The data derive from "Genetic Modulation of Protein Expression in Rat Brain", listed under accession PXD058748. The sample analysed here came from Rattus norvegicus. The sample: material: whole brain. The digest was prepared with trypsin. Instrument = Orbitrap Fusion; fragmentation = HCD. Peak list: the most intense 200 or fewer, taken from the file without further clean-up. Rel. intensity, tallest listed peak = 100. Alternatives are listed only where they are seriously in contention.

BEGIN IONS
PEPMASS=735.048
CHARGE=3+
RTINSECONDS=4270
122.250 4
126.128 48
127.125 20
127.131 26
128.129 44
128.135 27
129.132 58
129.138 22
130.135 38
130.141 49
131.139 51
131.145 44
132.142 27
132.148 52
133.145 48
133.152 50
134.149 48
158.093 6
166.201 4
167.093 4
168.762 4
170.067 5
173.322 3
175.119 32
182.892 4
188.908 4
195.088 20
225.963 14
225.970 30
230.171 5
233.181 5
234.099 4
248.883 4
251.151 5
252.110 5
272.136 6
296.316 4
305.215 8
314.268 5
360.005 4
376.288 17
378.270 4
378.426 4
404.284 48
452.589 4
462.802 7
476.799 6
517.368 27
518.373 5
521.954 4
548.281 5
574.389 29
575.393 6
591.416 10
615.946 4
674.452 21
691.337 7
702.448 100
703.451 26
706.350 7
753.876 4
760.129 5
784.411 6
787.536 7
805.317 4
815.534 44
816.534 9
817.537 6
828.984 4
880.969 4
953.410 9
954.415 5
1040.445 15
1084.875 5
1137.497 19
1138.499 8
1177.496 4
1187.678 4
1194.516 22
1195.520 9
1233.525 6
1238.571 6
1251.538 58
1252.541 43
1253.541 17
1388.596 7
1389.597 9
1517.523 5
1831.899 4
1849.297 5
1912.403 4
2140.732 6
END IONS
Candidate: [TMTpro]-VLGQLHGGPSSC[Carbamidomethyl]SATGTNR
Conf.: 99%
Mods: a TMTpro tag on the N-terminus and carbamidomethylation on C12 | Elemental formula: C84[13C]7H152N28[15N]2O31S | Explained intensity: 86% | Cleavages seen: 13 of 18 | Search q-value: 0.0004 | From protein: Protease 1 (P15636) | Observed mass: 2202.122 Da
Identified fragments: b4 (702.448); y13 (1251.538); reporter (129.132); reporter (132.148); reporter (131.139); reporter (133.152); reporter (130.141); reporter (134.149); reporter (133.145); reporter (126.128); b1 (404.284); reporter (131.145); reporter (128.129); b5 (815.534); y13 isotope (1252.541); reporter (130.135); y1 (175.119); b3 (574.389); reporter (132.142); b2 (517.368); reporter (128.135); reporter (127.131); b4 isotope (703.451); reporter (129.138); y12 (1194.516); a4 (674.452); reporter (127.125); internal HG (195.088); y11 (1137.497); y13 2nd isotope (1253.541); a1 (376.288); y10 (1040.445); y14 isotope (1389.597); y12 isotope (1195.520); b5 isotope (816.534); y9 (953.410); y11 isotope (1138.499); tag ion (305.215); a5 (787.536); y7 (706.350); y14 (1388.596); y1-NH3 (158.093); b5 2nd isotope (817.537); y13-H2O (1233.525); b6++ (476.799); y2-NH3 (272.136); b3 isotope (575.393); internal HGG (252.110); y5 (548.281); y9 isotope (954.415); b2 isotope (518.373); internal LH (251.151); y12-NH3 (1177.496); internal HG-CO (167.093)